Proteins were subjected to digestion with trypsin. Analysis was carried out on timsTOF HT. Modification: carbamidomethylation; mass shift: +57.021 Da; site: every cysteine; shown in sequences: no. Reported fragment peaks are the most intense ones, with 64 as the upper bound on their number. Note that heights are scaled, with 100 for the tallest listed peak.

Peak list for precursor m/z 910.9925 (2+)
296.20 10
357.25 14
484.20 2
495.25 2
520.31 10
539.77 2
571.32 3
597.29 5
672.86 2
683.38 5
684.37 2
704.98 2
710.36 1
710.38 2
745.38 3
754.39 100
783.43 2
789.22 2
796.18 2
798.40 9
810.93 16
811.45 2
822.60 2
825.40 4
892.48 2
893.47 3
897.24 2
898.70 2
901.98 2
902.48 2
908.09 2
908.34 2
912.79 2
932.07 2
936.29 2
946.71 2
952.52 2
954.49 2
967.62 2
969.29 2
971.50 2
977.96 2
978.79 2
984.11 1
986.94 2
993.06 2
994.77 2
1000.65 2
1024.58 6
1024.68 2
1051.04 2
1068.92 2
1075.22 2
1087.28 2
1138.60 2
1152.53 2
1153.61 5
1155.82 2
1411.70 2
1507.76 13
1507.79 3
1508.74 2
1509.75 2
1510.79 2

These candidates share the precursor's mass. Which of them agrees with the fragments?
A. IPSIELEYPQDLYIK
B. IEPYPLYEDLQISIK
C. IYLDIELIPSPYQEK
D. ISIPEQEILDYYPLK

(D)

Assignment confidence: almost certain
Interpreted peaks:
ion	m/z
b3-H2O	296.20
y3	357.25
internal PEQE	484.20
y4	520.31
internal PEQEI	597.29
y5	683.38
internal PEQEIL	710.38
y12-H2O^2	745.38
y12^2	754.39
y6	798.40
y13^2	810.93
b8-H2O	892.48
b8-NH3	893.47
precursor-H2O^2	901.98
precursor-NH3^2	902.48
y8	1024.58
b10	1138.60
y9	1153.61
y12	1507.76